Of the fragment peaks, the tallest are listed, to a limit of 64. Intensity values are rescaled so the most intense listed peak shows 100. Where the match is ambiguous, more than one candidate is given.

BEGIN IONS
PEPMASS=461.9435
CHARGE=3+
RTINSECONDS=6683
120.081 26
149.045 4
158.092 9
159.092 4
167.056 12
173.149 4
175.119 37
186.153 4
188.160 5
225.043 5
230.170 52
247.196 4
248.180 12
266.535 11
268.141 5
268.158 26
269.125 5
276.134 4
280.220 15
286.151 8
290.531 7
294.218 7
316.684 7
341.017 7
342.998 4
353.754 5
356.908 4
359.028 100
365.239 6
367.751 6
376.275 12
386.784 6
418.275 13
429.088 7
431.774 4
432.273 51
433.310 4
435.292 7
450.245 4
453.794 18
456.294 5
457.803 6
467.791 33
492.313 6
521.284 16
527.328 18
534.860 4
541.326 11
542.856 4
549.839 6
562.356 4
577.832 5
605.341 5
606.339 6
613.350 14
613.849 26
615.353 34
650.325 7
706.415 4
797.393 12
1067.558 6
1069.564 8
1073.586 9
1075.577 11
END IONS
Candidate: (+229.16)-K(+229.16)FEAFQR
Certainty: firm
Lower-ranked matches: none close
Mods: a TMT 6/10/11-plex tag on the N-terminus and a TMT 6/10/11-plex tag on K1
Theoretical neutral mass: 1382.8076 Da
Bonds covered: 6 of 6
From protein: Nesprin-1 (SYNE1, Q8NF91)
Location: 8041-8047
Species: Homo sapiens
Observed mass: 1382.809 Da
Residues whose order the peaks leave open: none
Identified fragments: 230.17 [cleaved tag] | 432.27 [b3²⁺] | 175.12 [y1] | 467.79 [b4²⁺] | 120.08 [imm(F)] | 521.28 [y4] | 797.39 [y6] | 541.33 [b5²⁺] | 158.09 [y1-NH3] | 286.15 [y2-NH3] | 650.33 [y5] | 294.22 [b1²⁺] | 367.75 [b2²⁺] | 450.25 [y3]

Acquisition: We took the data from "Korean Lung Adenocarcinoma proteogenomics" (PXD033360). The sample was taken from Homo sapiens. Conditions of this sample: material: lung tissue; clinical group: never-smoker lung adenocarcinoma without EGFR or ALK alteration; extract: tryptic peptides, high-pH reversed-phase fraction, global proteome; fraction: 20. Proteolysis was carried out with trypsin. The mass spectrometer used was Q Exactive, with HCD as the fragmentation method.